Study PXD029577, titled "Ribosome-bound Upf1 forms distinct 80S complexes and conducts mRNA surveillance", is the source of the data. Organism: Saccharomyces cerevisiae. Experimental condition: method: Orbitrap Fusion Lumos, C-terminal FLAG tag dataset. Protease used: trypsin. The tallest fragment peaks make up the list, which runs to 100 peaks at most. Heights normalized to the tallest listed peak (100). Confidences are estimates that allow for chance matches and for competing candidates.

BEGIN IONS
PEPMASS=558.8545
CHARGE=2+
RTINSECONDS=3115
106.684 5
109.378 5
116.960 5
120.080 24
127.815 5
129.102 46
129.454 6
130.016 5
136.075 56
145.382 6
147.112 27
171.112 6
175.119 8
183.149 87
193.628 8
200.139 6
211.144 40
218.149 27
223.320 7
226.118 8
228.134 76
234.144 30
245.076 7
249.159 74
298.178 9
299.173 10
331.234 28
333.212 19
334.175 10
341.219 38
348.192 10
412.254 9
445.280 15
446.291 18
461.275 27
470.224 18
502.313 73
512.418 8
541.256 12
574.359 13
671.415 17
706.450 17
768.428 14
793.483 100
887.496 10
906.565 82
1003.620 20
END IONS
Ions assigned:
  147.112 y(1) +K
  234.144 y(2) +S
  333.212 y(3) +V
  446.291 y(4) +I
  706.450 y(6) +FL
  793.483 y(7) +S
  906.565 y(8) +L
  1003.620 y(9) +P
  502.313 y(9)²⁺
  211.144 b(2) +LP
  671.415 b(6)
  129.102 y(1)-H2O
  445.280 y(8)-NH3²⁺
  183.149 a(2)
  298.178 internal PLS
  348.192 internal LSF
  461.275 internal LSFL
  120.080 imm(F)
Candidates, best first:
1. LPLSFLIVSK (secure, 99%)
Chemical formula: C55H93N11O13
Share of listed intensity explained: 57%
Source protein: Protein CAF130 (CAF130, P53280)
Residues: 154-163
Organism: Saccharomyces cerevisiae
Neutral mass: 1115.694 Da
Order taken from the database: F5-L6